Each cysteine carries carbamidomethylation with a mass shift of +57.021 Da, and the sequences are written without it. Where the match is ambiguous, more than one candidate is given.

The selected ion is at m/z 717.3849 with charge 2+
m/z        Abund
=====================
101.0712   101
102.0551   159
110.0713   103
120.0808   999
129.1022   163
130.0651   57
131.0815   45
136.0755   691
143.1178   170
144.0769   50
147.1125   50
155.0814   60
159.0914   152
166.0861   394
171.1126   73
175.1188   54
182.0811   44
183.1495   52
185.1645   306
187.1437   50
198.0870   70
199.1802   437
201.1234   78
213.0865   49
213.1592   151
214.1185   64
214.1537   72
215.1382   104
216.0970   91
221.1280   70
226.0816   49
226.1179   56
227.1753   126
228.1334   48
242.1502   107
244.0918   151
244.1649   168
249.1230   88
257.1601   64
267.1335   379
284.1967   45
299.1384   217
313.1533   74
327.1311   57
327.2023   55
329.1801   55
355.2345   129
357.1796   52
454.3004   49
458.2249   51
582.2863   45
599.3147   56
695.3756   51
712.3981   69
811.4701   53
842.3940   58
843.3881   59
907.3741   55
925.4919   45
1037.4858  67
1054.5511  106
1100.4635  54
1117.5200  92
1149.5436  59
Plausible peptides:
1. VIGNQSLVNELTF	confident, 99%
Modifications: none
Chemical formula: C64H104N16O21
Calculated monoisotopic mass: 1432.7562 Da
Cleavages seen: 7 of 12
Measured neutral mass: 1432.755 Da
Matched peaks: 166.0861 (y1), 267.1335 (y2), 213.1592 (b2), 599.3147 (b6), 712.3981 (b7), 811.4701 (b8), 1054.5511 (b10), 249.1230 (y2-H2O), 582.2863 (b6-NH3), 695.3756 (b7-NH3), 185.1645 (a2), 327.2023 (internal LVN), 329.1801 (internal QSL), 458.2249 (internal NELT), 101.0712 (immonium Q), 102.0551 (immonium E), 120.0808 (immonium F)

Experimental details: Experimental condition: material: liver. The proteins were cleaved with trypsin. Peptide fragmentation: HCD.